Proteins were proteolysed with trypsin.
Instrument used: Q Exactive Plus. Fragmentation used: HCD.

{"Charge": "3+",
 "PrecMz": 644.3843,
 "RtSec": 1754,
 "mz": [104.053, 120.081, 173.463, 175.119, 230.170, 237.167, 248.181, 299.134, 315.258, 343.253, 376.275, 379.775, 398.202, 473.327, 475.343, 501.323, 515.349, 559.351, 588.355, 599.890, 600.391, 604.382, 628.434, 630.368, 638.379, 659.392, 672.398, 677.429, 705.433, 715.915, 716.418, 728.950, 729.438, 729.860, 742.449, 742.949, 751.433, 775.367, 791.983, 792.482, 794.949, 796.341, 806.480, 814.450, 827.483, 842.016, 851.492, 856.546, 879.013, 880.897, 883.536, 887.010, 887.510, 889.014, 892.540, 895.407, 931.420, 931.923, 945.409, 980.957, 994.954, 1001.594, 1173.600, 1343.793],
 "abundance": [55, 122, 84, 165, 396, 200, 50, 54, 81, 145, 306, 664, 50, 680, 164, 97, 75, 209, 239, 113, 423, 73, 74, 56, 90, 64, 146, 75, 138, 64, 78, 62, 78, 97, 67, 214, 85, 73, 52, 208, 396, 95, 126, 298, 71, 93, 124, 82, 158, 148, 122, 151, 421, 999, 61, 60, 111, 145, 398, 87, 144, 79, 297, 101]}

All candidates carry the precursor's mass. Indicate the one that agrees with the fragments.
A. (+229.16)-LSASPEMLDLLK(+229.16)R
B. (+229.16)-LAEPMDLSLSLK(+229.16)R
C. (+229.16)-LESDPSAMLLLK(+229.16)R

(+229.16)-LSASPEMLDLLK(+229.16)R, choice A.

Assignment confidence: confident, 99%
Fragment matches: imm(M) (104.053), y(1) (175.119), tag ion (230.170), a(1) (315.258), b(1) (343.253), y(4)(2+) (379.775), a(3) (473.327), b(3) (501.323), y(2)-17 (515.349), y(7)(2+) (559.351), b(4) (588.355), y(3)-17 (628.434), parent-18(3+) (638.379), y(9)(2+) (672.398), y(10)(2+) (715.915), y(10)(2+)+i (716.418), y(11)(2+) (751.433), y(12)(2+) (794.949), b(6) (814.450), y(5)-17 (856.546), b(12)(2+) (879.013), b(9) (1173.600), y(9) (1343.793)